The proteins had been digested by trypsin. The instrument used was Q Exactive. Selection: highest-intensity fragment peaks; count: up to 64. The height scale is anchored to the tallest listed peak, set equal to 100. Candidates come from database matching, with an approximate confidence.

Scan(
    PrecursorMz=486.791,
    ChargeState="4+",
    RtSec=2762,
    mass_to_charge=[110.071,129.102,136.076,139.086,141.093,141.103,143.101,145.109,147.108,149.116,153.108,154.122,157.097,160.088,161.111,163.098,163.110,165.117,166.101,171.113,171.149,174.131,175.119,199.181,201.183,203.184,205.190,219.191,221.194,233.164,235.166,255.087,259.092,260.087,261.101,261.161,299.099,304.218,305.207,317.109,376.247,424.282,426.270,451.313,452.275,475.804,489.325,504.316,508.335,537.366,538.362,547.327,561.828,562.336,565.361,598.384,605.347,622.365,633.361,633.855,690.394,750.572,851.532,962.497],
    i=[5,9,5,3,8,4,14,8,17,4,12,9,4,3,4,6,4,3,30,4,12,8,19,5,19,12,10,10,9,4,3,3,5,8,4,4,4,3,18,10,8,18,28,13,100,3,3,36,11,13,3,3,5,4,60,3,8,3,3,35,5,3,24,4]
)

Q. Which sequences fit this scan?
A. {"[+304.2054]-FLIGSDGVPFK[+304.2054]R": "near certain"}

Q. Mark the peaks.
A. [(175.119, "y_1"), (851.532, "y_4"), (426.270, "y_4^2"), (475.804, "y_5^2"), (504.316, "y_6^2"), (561.828, "y_7^2"), (605.347, "y_8^2"), (633.855, "y_9^2"), (690.394, "y_10^2"), (452.275, "b_1"), (565.361, "b_2"), (424.282, "a_1"), (537.366, "a_2"), (129.102, "int(GV-CO)"), (157.097, "int(GV)"), (171.113, "int(IG)"), (260.087, "int(GSD)"), (317.109, "int(GSDG)")]

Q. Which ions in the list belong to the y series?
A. y1, y4, y5, y6, y7, y8, y9 and y10.

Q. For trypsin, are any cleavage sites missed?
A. After K11; 1 in total.

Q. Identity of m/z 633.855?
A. At m/z 633.855 the ion is y_9^2, which denotes the last 9 residues (GSDGVPFKR), charge 2+.